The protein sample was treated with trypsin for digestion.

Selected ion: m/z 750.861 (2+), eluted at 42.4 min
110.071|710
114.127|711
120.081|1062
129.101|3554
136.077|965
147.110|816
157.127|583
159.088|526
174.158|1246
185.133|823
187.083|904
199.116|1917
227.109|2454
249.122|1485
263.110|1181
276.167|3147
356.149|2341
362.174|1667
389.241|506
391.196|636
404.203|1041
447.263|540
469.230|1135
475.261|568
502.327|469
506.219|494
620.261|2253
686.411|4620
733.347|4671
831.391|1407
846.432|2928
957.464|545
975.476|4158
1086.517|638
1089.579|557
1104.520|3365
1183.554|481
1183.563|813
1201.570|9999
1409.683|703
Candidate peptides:
- ADLPEEILNDDTR	0.99
Share of listed intensity explained: 51%
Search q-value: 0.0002
Residues whose order the peaks leave open: A1-L3, T12-R13
Fragment annotation:
276.167  y2
391.196  y3
506.219  y4
620.261  y5
733.347  y6
846.432  y7
975.476  y8
1104.520  y9
1201.570  y10
957.464  y8-H2O
1086.517  y9-H2O
1183.563  y10-H2O
469.230  int LPEE